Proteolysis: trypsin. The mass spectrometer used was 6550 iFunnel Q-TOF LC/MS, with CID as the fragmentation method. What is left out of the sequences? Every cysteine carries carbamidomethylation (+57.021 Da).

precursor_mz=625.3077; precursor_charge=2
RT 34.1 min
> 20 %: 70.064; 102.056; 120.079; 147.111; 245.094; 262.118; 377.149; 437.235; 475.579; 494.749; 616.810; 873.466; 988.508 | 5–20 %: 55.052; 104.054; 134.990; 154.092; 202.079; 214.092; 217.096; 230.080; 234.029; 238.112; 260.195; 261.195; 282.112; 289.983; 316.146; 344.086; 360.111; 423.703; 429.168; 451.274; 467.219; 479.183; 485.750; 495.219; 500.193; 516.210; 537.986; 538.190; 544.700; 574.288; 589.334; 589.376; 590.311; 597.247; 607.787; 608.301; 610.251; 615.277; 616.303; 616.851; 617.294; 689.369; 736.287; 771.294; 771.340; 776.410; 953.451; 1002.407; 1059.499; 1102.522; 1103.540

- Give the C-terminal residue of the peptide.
  K = lysine.

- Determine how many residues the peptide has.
  11 amino acid residues.

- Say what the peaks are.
  147.111,y1
260.195,y2
590.311,y5
689.369,y6
776.410,y7
873.466,y8
437.235,y8^2
494.749,y9^2
1102.522,y10
262.118,b2
377.149,b3
485.750,y9-H2O^2
245.094,b2-NH3
360.111,b3-NH3
771.340,b7-NH3
616.303,precursor-H2O^2
316.146,SDI internal
70.064,immonium P
120.079,immonium F

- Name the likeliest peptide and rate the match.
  {"FNDPSVQSDIK": "99%"}